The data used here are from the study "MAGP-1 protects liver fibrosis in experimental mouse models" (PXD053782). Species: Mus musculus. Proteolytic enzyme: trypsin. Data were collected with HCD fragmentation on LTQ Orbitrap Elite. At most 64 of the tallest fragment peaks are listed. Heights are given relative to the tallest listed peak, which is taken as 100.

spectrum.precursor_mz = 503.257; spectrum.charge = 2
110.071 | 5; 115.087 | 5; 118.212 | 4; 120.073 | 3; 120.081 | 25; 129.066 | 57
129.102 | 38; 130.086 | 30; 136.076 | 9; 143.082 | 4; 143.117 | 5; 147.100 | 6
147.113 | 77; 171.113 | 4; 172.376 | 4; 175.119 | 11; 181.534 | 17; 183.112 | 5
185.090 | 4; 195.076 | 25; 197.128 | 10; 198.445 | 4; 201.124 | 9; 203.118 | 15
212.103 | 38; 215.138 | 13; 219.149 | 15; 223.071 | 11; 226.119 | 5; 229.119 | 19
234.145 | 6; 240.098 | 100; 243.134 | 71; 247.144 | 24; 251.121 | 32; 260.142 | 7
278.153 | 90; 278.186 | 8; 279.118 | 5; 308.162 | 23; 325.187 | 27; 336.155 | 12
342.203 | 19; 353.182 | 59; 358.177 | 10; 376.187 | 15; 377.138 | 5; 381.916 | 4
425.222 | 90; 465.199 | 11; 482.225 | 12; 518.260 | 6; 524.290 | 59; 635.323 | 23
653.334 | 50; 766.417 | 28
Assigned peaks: 147.113 = y1, 278.153 = y2, 425.222 = y3, 524.290 = y4, 653.334 = y5, 766.417 = y6, 240.098 = b2, 353.182 = b3, 482.225 = b4, 129.102 = y1-H2O, 130.086 = y1-NH3, 260.142 = y2-H2O, 635.323 = y5-H2O, 223.071 = b2-NH3, 336.155 = b3-NH3, 465.199 = b4-NH3, 212.103 = a2, 325.187 = a3, 201.124 = EV-CO internal, 215.138 = LE-CO internal, 219.149 = VF-CO internal, 229.119 = EV internal, 243.134 = LE internal, 247.144 = VF internal, 251.121 = FM-CO internal, 279.118 = FM internal, 342.203 = LEV internal, 358.177 = EVF-H2O internal, 376.187 = EVF internal, 120.081 = immonium F
Proposed sequence: (-17.03)-QQLEVFMK (confidence 0.99)
Elemental formula: C46H72N10O13S | Backbone bonds with an ion: 6 of 7 | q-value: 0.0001